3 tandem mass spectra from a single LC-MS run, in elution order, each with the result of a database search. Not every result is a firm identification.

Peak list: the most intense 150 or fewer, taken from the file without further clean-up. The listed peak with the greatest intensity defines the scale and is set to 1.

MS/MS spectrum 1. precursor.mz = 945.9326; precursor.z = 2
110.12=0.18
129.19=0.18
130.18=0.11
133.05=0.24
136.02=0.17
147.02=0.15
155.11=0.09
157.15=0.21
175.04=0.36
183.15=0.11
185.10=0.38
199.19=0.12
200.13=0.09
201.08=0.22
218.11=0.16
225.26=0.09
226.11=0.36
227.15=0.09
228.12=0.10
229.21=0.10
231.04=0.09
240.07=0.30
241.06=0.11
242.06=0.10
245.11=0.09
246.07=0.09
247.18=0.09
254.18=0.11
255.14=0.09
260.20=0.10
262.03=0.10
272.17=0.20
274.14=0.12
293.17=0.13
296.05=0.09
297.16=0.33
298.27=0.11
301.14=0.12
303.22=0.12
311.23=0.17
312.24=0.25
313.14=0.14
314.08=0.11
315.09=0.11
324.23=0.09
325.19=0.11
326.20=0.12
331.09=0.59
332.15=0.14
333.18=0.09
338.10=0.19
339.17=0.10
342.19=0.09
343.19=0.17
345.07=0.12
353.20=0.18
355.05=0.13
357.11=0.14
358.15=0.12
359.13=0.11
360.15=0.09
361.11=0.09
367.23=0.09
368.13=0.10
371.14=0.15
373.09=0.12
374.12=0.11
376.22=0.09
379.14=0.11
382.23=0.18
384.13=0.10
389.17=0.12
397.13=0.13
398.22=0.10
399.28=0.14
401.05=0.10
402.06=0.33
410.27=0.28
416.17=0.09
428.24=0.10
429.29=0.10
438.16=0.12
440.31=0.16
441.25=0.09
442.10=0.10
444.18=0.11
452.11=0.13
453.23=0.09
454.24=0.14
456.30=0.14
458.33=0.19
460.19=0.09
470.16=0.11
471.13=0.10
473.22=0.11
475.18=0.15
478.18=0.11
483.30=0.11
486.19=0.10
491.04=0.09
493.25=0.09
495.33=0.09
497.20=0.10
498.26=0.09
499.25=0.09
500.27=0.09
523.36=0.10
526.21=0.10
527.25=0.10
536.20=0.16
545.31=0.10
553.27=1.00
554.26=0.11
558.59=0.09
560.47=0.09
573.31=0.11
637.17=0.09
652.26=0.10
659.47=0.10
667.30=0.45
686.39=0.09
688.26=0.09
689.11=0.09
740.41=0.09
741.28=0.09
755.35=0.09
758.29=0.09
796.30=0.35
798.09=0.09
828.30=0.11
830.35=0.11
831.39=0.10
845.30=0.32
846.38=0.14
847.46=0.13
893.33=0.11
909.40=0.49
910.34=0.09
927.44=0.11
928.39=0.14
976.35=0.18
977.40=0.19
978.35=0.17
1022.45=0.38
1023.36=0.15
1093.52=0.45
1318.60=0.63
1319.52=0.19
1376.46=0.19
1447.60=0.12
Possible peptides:
1. IGC[Carbamidomethyl]IAGPEDMPLC[Carbamidomethyl]HYR isolated at M+2, probability 75%
Peak identities: 175.04 is y1, 338.10 is y2, 475.18 is y3, 845.30 is y6, 976.35 is y7, 331.09 is b3, 444.18 is b4, 497.20 is b5-H2O, 303.22 is a3, 416.17 is a4, 110.12 is Imm-H, 136.02 is Imm-Y, 846.38 is y6 iso1

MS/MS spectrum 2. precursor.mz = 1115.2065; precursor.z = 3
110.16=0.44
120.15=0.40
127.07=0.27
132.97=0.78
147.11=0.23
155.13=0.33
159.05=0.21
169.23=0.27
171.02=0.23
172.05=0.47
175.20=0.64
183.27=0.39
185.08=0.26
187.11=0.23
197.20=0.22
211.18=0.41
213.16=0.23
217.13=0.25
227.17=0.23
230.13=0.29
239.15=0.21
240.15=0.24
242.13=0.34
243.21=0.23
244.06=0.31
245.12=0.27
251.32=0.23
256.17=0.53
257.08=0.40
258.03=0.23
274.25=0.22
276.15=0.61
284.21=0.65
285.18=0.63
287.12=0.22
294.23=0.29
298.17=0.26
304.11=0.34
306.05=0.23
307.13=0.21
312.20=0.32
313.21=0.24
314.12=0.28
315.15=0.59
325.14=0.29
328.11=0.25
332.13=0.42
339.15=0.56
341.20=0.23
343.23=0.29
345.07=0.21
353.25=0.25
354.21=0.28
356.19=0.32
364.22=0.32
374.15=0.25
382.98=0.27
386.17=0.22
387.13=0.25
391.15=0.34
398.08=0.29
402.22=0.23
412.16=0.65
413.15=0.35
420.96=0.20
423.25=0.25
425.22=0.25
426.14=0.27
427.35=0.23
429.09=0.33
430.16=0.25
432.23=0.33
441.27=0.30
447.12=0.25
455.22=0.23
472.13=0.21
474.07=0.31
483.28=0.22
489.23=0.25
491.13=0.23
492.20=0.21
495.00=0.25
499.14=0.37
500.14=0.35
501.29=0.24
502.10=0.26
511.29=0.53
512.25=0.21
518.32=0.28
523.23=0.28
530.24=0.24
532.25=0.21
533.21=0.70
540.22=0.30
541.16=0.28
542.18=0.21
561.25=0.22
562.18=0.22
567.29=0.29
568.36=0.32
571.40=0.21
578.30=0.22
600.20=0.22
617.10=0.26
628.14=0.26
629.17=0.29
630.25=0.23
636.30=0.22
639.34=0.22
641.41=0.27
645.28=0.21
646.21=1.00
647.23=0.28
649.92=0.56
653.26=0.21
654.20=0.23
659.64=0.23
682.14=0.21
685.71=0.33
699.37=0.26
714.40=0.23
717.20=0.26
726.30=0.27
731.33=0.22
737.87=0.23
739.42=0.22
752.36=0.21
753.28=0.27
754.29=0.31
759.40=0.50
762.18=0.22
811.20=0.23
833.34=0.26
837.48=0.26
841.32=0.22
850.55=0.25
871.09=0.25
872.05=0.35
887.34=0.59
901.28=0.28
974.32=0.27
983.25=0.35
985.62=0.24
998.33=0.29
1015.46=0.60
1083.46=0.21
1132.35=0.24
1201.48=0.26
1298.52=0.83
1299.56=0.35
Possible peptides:
1. GNC[Carbamidomethyl]DSEVDQM[Oxidation]LLHFPITAPWQQILTQER isolated at M+1, probability 99%
Share of listed intensity explained: 20%
Order not shown by the fragments: G1-N2, S5-V7, D8-L12, H13-A18
Peak identities: 175.20 is y1, 304.11 is y2, 432.23 is y3, 533.21 is y4, 646.21 is y5, 759.40 is y6, 887.34 is y7, 1015.46 is y8, 1201.48 is y9, 1298.52 is y10, 983.25 is y16^2, 172.05 is b2, 332.13 is b3, 447.12 is b4, 762.18 is b7, 110.16 is Imm-H, 120.15 is Imm-F, 159.05 is Imm-W, 647.23 is y5 iso1, 1299.56 is y10 iso1

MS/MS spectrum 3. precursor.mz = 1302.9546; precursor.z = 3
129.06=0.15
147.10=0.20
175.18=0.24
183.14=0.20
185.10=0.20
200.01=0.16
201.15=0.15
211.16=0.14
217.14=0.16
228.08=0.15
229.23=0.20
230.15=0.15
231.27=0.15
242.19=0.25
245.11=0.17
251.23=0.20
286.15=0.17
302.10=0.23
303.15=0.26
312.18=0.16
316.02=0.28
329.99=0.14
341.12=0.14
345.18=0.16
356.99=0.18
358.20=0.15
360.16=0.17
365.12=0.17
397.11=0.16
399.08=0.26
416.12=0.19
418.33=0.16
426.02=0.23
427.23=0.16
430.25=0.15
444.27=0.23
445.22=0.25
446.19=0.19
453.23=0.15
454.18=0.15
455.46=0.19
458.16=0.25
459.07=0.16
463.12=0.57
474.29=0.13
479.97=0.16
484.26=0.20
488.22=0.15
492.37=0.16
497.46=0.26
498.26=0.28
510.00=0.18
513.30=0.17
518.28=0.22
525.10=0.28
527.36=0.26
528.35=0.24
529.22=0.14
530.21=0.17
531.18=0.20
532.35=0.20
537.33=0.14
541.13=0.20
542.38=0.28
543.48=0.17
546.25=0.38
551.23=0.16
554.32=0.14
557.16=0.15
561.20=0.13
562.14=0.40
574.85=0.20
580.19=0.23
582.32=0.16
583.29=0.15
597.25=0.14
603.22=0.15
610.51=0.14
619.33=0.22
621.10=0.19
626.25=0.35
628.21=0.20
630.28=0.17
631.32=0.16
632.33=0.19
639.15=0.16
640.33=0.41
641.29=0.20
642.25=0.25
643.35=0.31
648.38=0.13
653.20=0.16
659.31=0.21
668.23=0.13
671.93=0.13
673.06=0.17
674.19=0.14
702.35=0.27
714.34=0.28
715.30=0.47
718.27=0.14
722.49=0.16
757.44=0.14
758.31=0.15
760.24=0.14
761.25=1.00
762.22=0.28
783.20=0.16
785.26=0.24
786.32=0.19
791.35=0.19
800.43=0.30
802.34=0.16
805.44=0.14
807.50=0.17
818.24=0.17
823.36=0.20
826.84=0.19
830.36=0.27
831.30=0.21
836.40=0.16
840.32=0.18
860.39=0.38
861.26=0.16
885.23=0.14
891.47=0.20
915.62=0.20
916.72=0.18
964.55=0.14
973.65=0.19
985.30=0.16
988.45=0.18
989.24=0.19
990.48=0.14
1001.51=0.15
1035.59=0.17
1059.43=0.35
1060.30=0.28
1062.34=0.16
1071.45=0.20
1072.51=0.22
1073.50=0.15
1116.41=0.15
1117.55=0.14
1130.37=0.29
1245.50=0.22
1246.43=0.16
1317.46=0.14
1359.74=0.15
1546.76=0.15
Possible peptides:
1. VIGFDREFTQENYPFATEVMDVADAAQVAQVC[Carbamidomethyl]QR isolated at M+2, probability 90%
Share of listed intensity explained: 15%
Order not shown by the fragments: V1-Q10, E11-A23, D24-A25, A29-Q30, Q33-R34
Peak identities: 303.15 is y2, 463.12 is y3, 562.14 is y4, 761.25 is y6, 860.39 is y7, 988.45 is y8, 1059.43 is y9, 1245.50 is y11, 597.25 is b10^2, 185.10 is a2, 762.22 is y6 iso1, 861.26 is y7 iso1, 1060.30 is y9 iso1, 1246.43 is y11 iso1

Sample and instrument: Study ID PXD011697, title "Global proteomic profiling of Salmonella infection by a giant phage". Sample organism: Salmonella phage SPN3US. enzyme=trypsin. Which instrument? Orbitrap Fusion Lumos. Fragment m/z values are accurate only to about 0.5.